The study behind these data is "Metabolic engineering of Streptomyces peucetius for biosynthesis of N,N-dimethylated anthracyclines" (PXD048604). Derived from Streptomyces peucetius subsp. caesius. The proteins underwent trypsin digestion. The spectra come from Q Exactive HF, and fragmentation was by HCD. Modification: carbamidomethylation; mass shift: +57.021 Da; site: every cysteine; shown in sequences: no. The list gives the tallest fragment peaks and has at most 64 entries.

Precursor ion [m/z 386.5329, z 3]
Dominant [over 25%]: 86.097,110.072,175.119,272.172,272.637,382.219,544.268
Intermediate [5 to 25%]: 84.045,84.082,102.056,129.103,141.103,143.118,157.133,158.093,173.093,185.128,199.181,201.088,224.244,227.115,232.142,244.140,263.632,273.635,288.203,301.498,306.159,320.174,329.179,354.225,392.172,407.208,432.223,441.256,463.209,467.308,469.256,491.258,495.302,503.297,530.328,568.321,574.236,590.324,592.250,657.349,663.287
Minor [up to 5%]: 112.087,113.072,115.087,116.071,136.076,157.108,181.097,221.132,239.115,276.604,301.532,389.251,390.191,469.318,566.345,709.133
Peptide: RGPAIAEACGR (secure, 99%)
Modified residues: only the fixed ones | Calculated mass: 1156.5771 Da | Precursor mass error: -0.2 ppm | Bonds covered: 7 of 10 | Neutral mass: 1156.577 Da | Order not shown by the fragments: R1-A4
Assignments: [(84.045, "imm E-H2O"), (86.097, "imm L/I"), (102.056, "imm E"), (112.087, "imm R-NH3"), (157.108, "y1-H2O"), (158.093, "y1-NH3"), (175.119, "y1"), (232.142, "y2"), (354.225, "a4"), (382.219, "b4"), (392.172, "y3"), (463.209, "y4"), (467.308, "a5"), (495.302, "b5"), (566.345, "b6"), (574.236, "y5-H2O"), (592.250, "y5"), (663.287, "y6")]